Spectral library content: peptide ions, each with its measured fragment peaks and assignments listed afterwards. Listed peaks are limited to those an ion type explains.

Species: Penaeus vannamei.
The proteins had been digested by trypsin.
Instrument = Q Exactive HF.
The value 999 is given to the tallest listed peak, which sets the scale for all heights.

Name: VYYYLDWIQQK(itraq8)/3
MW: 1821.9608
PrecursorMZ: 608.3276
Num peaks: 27
101.0714 157 Q immonium
136.0758 999 Y immonium
159.0918 411 W immonium
229.1180 53 int LD
235.1441 610 a2
242.1502 63 int IQ
249.1604 72 int YL-CO
263.1390 380 b2
274.1183 62 int DW-CO
277.1540 53 int YL
299.1386 313 int YY-CO
302.1128 157 int DW
305.2097 141 intact tag
327.1337 287 int YY
345.7108 71 y3-NH3^2
392.1815 127 int YLD
415.1950 104 int LDW
426.2034 161 b3
440.2155 56 int YYL
451.3160 653 y1
490.1958 79 int YYY
555.2422 117 int YYLD
562.3500 297 y2-NH3
579.3748 233 y2
690.4083 290 y3-NH3
707.4315 164 y3
820.5186 55 y4
P(correct): 0.99

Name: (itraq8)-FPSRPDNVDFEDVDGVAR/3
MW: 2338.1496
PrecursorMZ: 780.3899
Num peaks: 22
157.0970 101 int GV
175.1189 440 y1
229.1288 91 y2-NH3
396.7369 65 b4^2
402.2455 999 y4
424.2837 170 a1
452.2766 535 b1
502.7751 311 b6^2
517.2739 82 y5
553.2712 118 int PSRPD
616.3399 354 y6
666.8447 307 b9^2
731.3692 143 y7
774.3875 73 precursor-H2O^3
804.9081 66 b11^2
862.4216 208 b12^2
944.4440 507 y17^2
969.4732 89 b14^2
1007.4789 252 y9
1122.5176 97 y10
1335.6134 153 y12
1547.7056 70 y14
P(correct): 0.99

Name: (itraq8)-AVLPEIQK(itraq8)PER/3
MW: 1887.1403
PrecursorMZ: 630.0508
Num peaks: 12
112.0869 99 R-NH3 immonium
175.1188 999 y1
376.2458 618 b1
384.1865 105 y3-NH3
401.2138 270 y3
475.3150 516 b2
537.8322 176 y6^2
588.4049 309 b3
650.8795 564 y8^2
707.4264 195 y9^2
961.5779 101 y5
1300.7523 273 y8
P(correct): 0.99

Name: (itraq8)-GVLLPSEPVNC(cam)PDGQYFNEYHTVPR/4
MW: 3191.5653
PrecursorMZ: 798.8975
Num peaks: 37
110.0712 87 H immonium
133.0428 71 C(cam) immonium
136.0758 169 Y immonium
157.0970 71 int PS-CO
167.0812 205 int PS-H2O
169.1332 256 int PV-CO
175.1186 196 y1
185.0917 135 int PS
197.1280 133 int PV
227.1756 84 int LL
272.1709 440 y2
275.0800 118 int NC(cam)
293.1136 91 int EY
296.1239 262 int PSE-H2O
311.1700 184 int PVN
314.1338 144 int PSE
362.2281 166 b1
371.2393 130 y3
398.1648 88 int PDGQ
433.3047 150 a2
461.2972 529 b2
471.2018 85 int PVNC(cam)
472.2857 204 y4
546.3850 71 a3
574.3813 980 b3
609.3472 223 y5
687.4651 999 b4
755.8572 81 y12^2
772.4074 155 y6
853.3824 76 y14-NH3^2
861.8995 222 y14^2
901.4533 78 y7
1000.6008 213 b7
1015.4948 171 y8
1162.5645 157 y9
1325.6320 150 y10
1722.8125 78 y14
P(correct): 0.99

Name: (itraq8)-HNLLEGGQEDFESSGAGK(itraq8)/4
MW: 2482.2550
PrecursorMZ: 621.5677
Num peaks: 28
101.0713 139 Q immonium
102.0553 338 E immonium
110.0714 362 H immonium
129.0659 130 int GA
277.1179 141 int FE
278.6571 384 b2^2
305.2075 429 intact tag
335.1996 399 b3^2
391.7413 206 b4^2
442.2662 296 b1
451.3138 687 y1
456.2636 223 b5^2
484.7770 142 b6^2
508.3334 974 y2
513.2849 179 b7^2
556.3060 164 b2
577.3137 370 b8^2
579.3715 275 y3
636.3929 443 y4
641.8348 207 b9^2
669.3935 246 b3
690.3439 129 b10-H2O^2
690.8386 218 b10-NH3^2
699.3485 999 b10^2
723.4249 160 y5
782.4762 184 b4
810.4543 188 y6
911.5155 217 b5
P(correct): 0.99